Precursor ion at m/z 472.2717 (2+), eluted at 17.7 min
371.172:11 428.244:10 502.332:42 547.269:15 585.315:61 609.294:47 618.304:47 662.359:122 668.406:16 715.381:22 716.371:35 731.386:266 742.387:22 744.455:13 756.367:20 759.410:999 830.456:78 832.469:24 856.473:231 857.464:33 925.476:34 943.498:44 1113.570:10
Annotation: y5 (547.269); y6 (618.304); y7 (731.386); y8 (830.456)
Sequences that fit:
1. IVLADEGVK, 99%
Modified residues: none | Formula: C42H74N10O14 | Matched intensity: 18% | Bond coverage: 4 of 8 | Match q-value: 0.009 | From protein: Amine oxidase (PDIGIT_LOCUS8164, A0A9W4UI21) | Residues: 131-139 | Organism: Periconia digitata | Neutral mass: 942.529 Da | Order not fixed by the main ion series: D5-K9

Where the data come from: The sample under study is from Periconia digitata. Peptides were generated by digestion with trypsin. Acquisition instrument: timsTOF Pro.